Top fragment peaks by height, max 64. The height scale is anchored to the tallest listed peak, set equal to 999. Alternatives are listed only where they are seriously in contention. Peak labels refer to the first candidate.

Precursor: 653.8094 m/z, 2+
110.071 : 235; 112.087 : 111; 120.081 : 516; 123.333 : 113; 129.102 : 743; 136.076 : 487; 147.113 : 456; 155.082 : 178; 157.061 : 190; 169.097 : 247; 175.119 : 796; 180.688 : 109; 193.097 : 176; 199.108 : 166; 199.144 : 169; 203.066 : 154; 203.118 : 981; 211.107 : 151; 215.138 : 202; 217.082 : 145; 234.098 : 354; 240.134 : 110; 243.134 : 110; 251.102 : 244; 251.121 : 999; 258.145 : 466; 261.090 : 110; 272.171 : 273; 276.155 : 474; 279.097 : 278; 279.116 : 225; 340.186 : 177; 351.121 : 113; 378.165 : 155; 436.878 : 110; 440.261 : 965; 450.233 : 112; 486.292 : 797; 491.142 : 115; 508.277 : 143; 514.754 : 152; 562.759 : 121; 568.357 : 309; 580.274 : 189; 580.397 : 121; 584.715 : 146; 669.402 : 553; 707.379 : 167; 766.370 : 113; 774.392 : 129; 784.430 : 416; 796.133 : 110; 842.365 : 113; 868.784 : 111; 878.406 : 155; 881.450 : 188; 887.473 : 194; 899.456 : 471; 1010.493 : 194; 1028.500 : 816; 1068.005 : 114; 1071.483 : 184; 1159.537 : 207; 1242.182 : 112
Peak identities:
immonium R-NH3: 112.087
immonium F: 120.081
int(PA): 169.097
y1: 175.119
int(N(deam)T): 217.082
a2: 251.121
int(ME): 261.090
y2: 272.171
b2: 279.116
y4: 440.261
y8^2: 450.233
int(MEDN(deam)): 491.142
y9^2: 514.754
y5: 568.357
y10^2: 580.274
y6: 669.402
y7: 784.430
y8-H2O: 881.450
y8: 899.456
y9-H2O: 1010.493
y9: 1028.500
y10: 1159.537
Peptide candidates:
  FMEDN(deam)TKPAPR: 0.99
Calculated monoisotopic mass: 1305.6023 Da
Precursor mass error: +1.5 ppm
Cleavages seen: 9 of 10
Protein match: Olfactomedin-like protein 1 (OLFML1, Q6UWY5)
Species: Homo sapiens
Order not fixed by the main ion series: P8-A9

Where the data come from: The biological material was derived from Homo sapiens. Sample details: clinical group: histologically normal; time: adult; material: testis; extract: SDS-PAGE gel protein fractionation; method: gel fractionation, LTQ Orbitrap Elite; fraction: 14. The experiment used HCD for fragmentation.